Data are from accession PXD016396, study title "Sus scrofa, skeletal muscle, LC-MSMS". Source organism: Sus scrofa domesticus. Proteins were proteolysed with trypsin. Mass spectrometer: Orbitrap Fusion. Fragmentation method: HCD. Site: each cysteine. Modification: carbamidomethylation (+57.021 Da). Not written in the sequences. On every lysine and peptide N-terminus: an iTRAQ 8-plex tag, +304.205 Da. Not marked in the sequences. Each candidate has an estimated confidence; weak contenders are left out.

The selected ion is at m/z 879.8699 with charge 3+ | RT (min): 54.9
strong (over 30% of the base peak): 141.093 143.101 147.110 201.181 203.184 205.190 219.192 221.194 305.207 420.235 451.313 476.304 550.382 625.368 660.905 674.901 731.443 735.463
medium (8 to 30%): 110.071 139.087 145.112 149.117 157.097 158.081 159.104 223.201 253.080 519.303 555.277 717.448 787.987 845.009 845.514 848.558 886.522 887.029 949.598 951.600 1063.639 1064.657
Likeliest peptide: DVKPSNVLINTLGQVK
ID confidence: 99%
Explained intensity: 57% | Bonds covered: 12 of 15 | Protein match: mitogen-activated protein kinase kinase (MAP2K6, A0A4X1SNE3) | Location: 207-222
Identified fragments: 420.235 is b1; 451.313 is y1; 476.304 is b3²⁺; 519.303 is b2; 550.382 is y2; 625.368 is b6²⁺; 674.901 is b7²⁺; 717.448 is y4-H2O; 731.443 is b8²⁺; 735.463 is y4; 787.987 is b9²⁺; 845.009 is b10²⁺; 845.514 is b10²⁺ 13C; 848.558 is y5; 886.522 is b11-H2O²⁺; 887.029 is b11-NH3²⁺; 949.598 is y6; 951.600 is b3; 1063.639 is y7